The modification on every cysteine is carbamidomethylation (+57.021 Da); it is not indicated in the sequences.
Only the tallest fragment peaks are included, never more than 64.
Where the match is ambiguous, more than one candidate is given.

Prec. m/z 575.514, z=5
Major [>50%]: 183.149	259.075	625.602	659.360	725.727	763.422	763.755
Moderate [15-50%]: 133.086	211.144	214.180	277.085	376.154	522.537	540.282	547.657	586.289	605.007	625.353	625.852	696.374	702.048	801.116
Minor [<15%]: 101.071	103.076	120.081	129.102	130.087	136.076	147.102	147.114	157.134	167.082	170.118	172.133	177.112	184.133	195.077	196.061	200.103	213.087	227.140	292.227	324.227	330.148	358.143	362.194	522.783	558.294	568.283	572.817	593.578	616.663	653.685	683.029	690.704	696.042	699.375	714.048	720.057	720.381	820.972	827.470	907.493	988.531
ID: EM(ox)VPIIAQYGDVLVRNLRREAETGK (90%)
Mods: oxidation on M2
Elemental formula: C124H209N37O39S
Calculated monoisotopic mass: 2872.5229 Da
Share of listed intensity explained: 58%
Cleavages seen: 10 of 24
Residues the ladder does not order: E1-M2, G10-D11, V12-G24
Peak annotations: 101.071 -> imm Q; 129.102 -> y1-H2O; 130.087 -> y1-NH3; 136.076 -> imm Y; 147.114 -> y1; 183.149 -> PI-CO internal; 200.103 -> AQ internal; 211.144 -> PI internal; 213.087 -> b2-CH4SO; 259.075 -> b2-H2O; 277.085 -> b2; 324.227 -> PII internal; 358.143 -> b3-H2O; 376.154 -> b3; 547.657 -> y14³⁺; 558.294 -> a5; 568.283 -> b5-H2O; 586.289 -> b5; 605.007 -> y16³⁺; 659.360 -> y17³⁺; 699.375 -> b6; 702.048 -> y18³⁺; 725.727 -> y19³⁺; 763.422 -> y20³⁺; 763.755 -> y20³⁺+i; 801.116 -> y21³⁺; 988.531 -> y17²⁺

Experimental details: Sample organism: Homo sapiens. Sample details: method: Q Exactive, LC-MS/MS. The peptides come from proteins digested with trypsin. Fragmentation by HCD.